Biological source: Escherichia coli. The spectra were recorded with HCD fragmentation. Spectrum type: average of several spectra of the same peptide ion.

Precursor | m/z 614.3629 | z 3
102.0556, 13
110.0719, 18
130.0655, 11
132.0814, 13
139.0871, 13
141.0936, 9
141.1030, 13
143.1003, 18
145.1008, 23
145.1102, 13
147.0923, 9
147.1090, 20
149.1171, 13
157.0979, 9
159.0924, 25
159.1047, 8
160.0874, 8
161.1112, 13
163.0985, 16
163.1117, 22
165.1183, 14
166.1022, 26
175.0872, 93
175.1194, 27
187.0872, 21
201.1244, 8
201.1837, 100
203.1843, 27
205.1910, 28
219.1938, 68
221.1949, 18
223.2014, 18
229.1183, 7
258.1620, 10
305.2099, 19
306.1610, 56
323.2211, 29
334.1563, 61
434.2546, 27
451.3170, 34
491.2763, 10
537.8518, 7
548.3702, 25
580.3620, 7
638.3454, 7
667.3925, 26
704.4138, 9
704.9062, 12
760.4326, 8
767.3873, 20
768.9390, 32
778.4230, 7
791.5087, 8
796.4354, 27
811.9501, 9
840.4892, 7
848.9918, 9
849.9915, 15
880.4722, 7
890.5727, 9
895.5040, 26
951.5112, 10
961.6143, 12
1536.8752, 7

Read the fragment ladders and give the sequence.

Precursor m/z 614.3629 at 3+ works out to 1840.067 Da neutral mass.

Here is the y series, read from the C-terminus and starting from water plus a proton (19.018):
y1 451.3170: +432.2992 = K(+304.21)
y2 548.3702: +97.0532 = P
y4 791.5087: +243.1385 = a gap consistent with R + S
y5 890.5727: +99.0640 = V
y6 961.6143: +71.0416 = A
Step from the last y ion to MH+: 879.46 = a stretch that the mass alone does not identify

Here is the b series, read from the N-terminus and starting from a proton (1.007):
b1 434.2546: +433.2473 = E with the terminal +304.21
b2 491.2763: +57.0217 = G
b3 638.3454: +147.0691 = F
b4 767.3873: +129.0419 = E
b5 880.4722: +113.0849 = L/I
b6 951.5112: +71.0390 = A

Sequence with mass gaps: (itraq8)-EGFELAV[243.1385 Da]PK(itraq8). L = Leu or Ile.

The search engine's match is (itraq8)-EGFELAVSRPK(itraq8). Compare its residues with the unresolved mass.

- SR: calculated 243.133, observed 243.1385
Whole peptide: calculated 1840.067 Da, measured 1840.067.

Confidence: firm, 99%
Fragment assignments: 102.0556 (imm(E)) | 305.2099 (tag ion) | 434.2546 (b1) | 451.3170 (y1) | 491.2763 (b2) | 537.8518 (y7^2+) | 548.3702 (y2) | 638.3454 (b3) | 667.3925 (y9-17^2+) | 704.4138 (y10^2+) | 704.9062 (y10^2+ isotope) | 767.3873 (b4) | 791.5087 (y4) | 880.4722 (b5) | 890.5727 (y5) | 951.5112 (b6) | 961.6143 (y6)